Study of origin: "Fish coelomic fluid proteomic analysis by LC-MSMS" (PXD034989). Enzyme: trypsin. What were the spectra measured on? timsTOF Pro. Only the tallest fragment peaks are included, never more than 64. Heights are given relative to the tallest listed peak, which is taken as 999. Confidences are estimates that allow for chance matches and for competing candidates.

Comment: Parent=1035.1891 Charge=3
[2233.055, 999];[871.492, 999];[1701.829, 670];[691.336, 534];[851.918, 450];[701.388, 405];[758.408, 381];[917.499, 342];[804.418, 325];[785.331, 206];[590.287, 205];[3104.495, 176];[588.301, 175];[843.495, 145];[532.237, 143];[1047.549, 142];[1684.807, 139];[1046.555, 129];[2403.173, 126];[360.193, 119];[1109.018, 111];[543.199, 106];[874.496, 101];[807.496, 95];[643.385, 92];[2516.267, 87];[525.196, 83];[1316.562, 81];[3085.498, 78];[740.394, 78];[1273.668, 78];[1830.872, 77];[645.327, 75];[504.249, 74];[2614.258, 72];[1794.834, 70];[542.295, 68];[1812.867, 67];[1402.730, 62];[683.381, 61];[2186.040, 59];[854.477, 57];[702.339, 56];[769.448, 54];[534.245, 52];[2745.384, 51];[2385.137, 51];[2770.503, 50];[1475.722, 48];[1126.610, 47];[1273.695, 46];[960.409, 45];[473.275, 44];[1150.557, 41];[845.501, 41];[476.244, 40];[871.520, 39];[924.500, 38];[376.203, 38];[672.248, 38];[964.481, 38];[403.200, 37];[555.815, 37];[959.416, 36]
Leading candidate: M(ox)VILDIGLPTGFEPENSDLELLTNSVDR (99%)
Mods: oxidation on M1 | Formula: C135H219N33O48S | Calculated mass: 3102.5431 Da | Bonds covered: 16 of 27 | Precursor neutral mass: 3102.545 Da
Peak labels:
| m/z | ion |
|---|---|
| 476.24 | y4 |
| 590.29 | y5 |
| 691.34 | y6 |
| 804.42 | y7 |
| 917.50 | y8 |
| 1046.56 | y9 |
| 1475.72 | y13 |
| 1701.83 | y15 |
| 1830.87 | y16 |
| 2233.06 | y20 |
| 2403.17 | y22 |
| 2516.27 | y23 |
| 360.19 | b3 |
| 473.28 | b4 |
| 588.30 | b5 |
| 701.39 | b6 |
| 758.41 | b7 |
| 871.49 | b8 |
| 1126.61 | b11 |
| 1273.70 | b12 |
| 1402.73 | b13 |
| 1684.81 | y15-17 |
| 2385.14 | y22-18 |
| 2614.26 | y24-17 |
| 683.38 | b6-18 |
| 740.39 | b7-18 |
| 807.50 | b8-64 |
| 1812.87 | b17-17 |
| 843.50 | a8 |
| 532.24 | int. PTGFE |
| 543.20 | int. PENSD |
| 1047.55 | y9 13C |